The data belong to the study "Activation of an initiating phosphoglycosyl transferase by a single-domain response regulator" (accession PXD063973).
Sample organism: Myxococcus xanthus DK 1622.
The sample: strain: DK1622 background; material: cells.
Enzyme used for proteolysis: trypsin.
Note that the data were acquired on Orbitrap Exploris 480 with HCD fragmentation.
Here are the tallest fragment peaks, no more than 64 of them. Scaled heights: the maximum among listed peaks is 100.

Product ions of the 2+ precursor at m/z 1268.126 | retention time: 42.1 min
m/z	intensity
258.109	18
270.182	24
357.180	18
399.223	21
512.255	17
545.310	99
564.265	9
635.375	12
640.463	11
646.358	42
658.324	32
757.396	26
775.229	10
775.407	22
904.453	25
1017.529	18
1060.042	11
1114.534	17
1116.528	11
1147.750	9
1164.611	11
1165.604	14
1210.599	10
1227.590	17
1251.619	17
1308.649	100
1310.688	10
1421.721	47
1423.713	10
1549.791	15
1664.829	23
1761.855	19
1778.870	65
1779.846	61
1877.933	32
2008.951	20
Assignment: GLVEQMVNDQLGSFLEETPMVAK
Match probability: 99%
PTMs: none
Molecular formula: C110H179N27O37S2
Theoretical neutral mass: 2534.2397 Da
Cleavages seen: 16 of 22
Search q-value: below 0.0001
From protein: DNA gyrase subunit B (gyrB, O33367)
Protein positions: 359-381
Taxon: Myxococcus xanthus
Observed mass: 2534.237 Da
Order not shown by the fragments: G1-V3, P19-K23
Ions assigned: 258.109 is internal-EQ, 270.182 is b_3, 357.180 is internal-VEQ, 399.223 is b_4, 545.310 is y_5, 646.358 is y_6, 658.324 is b_6, 757.396 is b_7, 775.407 is y_7, 904.453 is y_8, 1017.529 is y_9, 1114.534 is b_10, 1164.611 is y_10, 1165.604 is y_10 isotope, 1210.599 is b_11-NH3, 1227.590 is b_11, 1251.619 is y_11, 1308.649 is y_12, 1421.721 is y_13, 1549.791 is y_14, 1664.829 is y_15, 1761.855 is y_16-NH3, 1778.870 is y_16, 1877.933 is y_17, 2008.951 is y_18